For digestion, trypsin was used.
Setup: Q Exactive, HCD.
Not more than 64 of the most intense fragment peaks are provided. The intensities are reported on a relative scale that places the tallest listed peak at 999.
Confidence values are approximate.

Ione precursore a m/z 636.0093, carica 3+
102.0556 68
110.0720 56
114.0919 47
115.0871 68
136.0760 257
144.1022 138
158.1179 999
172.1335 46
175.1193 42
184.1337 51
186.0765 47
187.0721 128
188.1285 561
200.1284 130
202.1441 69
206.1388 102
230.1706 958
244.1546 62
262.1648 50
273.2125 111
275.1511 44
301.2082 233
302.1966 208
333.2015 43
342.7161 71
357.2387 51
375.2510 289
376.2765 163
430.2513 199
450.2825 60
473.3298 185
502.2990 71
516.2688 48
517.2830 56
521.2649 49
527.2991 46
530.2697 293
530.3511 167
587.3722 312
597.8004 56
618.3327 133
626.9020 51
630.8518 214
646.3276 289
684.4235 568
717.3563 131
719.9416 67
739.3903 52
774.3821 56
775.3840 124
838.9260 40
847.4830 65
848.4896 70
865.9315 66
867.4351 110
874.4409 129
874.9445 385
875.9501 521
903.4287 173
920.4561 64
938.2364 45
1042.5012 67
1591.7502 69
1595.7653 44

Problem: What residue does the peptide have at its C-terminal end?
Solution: That is lysine (K).

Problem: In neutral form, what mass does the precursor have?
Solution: With 1.00728 as the proton mass, (m/z − 1.00728) × 3 = 1905.006 Da.

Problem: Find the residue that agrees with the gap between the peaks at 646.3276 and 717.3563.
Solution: The gap is 71.0287, which matches alanine (A), residue mass 71.0371.

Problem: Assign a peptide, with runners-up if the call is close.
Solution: [TMT6plex]-AESEAGERYPGGPK[TMT6plex]
Assignment confidence: secure, 99%
Could also be: none in contention

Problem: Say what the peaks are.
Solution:
  376.2765 y1 +K[TMT6plex]
  473.3298 y2 +P
  530.3511 y3 +G
  587.3722 y4 +G
  684.4235 y5 +P
  342.7161 y5(2+)
  847.4830 y6 +Y
  502.2990 y7(2+) +R
  630.8518 y10(2+) +AGE
  301.2082 b1 +[TMT6plex]-A
  430.2513 b2 +E
  517.2830 b3 +S
  646.3276 b4 +E
  717.3563 b5 +A
  774.3821 b6 +G
  903.4287 b7 +E
  530.2697 b8(2+) +R
  1042.5012 b8-NH3
  521.2649 b8-H2O(2+)
  273.2125 a1
  618.3327 a4
  102.0556 immonium E
  136.0760 immonium Y
  230.1706 tag ion
  848.4896 y6 13C

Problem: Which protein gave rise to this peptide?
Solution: Sorbin and SH3 domain containing 1 (Sorbs1, A0A5F8MPJ2), residues 1029 to 1042.